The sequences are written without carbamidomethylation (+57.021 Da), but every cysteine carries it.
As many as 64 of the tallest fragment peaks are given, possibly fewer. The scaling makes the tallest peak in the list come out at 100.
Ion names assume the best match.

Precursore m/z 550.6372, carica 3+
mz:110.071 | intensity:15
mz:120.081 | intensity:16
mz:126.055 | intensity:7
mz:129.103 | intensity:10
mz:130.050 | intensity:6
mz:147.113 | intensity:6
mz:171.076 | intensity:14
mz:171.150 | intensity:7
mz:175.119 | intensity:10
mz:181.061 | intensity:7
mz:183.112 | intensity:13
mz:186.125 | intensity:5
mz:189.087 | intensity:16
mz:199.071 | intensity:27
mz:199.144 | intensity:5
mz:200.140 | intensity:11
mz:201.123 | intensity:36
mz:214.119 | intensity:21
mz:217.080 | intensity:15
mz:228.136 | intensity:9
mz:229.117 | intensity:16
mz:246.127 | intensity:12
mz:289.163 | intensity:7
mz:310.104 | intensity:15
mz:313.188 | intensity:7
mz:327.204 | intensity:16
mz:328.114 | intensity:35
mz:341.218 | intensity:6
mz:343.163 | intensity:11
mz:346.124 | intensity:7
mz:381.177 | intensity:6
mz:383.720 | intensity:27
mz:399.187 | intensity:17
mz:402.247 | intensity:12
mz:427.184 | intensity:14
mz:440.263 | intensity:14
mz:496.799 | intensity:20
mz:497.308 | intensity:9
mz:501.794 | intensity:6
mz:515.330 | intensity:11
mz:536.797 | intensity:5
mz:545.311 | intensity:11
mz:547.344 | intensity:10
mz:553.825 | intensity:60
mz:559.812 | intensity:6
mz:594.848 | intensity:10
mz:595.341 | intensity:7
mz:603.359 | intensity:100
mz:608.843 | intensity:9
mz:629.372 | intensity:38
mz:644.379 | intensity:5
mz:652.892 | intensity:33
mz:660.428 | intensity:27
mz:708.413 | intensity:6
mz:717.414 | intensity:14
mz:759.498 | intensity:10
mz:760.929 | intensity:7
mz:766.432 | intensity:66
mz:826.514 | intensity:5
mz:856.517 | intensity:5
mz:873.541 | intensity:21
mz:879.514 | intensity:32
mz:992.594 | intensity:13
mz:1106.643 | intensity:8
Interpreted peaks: 175.119 y1 +R | 289.163 y2 +N | 402.247 y3 +L | 515.330 y4 +I | 629.372 y5 +N | 766.432 y6 +H | 383.720 y6 2+ | 879.514 y7 +L | 440.263 y7 2+ | 992.594 y8 +L | 496.799 y8 2+ | 1106.643 y9 +N | 553.825 y9 2+ | 603.359 y10 2+ +V | 652.892 y11 2+ +V | 717.414 y12 2+ +E | 760.929 y13 2+ +S | 217.080 b2 +ES | 346.124 b3 +E | 545.311 y9-NH3 2+ | 594.848 y10-NH3 2+ | 644.379 y11-NH3 2+ | 708.413 y12-H2O 2+ | 199.071 b2-H2O | 328.114 b3-H2O | 427.184 b4-H2O | 189.087 a2 | 171.150 internal-VV-CO | 186.125 internal-VN-CO | 199.144 internal-VV | 200.140 internal-NL-CO | 201.123 internal-EV-CO | 214.119 internal-VN | 228.136 internal-NL | 229.117 internal-EV | 313.188 internal-VVN | 327.204 internal-VNL | 341.218 internal-NLL | 110.071 H immonium
Best match: ESEVVNLLHNILNR
Confidence: very strong, 99%
Elemental formula: C71H120N22O23; Calculated mass: 1648.8897 Da; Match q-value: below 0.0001; Protein: Apolipoprotein M (SMAX5B_007501, A0A2U9BNP1); Organism: Scophthalmus maximus; Measured neutral mass: 1648.890 Da; Residues whose order the peaks leave open: none

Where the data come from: Origin (species): Scophthalmus maximus. Recorded for this sample: material: liver lipid droplets; time: 48 hours post-injection; treatment: PBS injection (control). Protease used: trypsin. The measurements used Q Exactive HF as the mass spectrometer and HCD for fragmentation.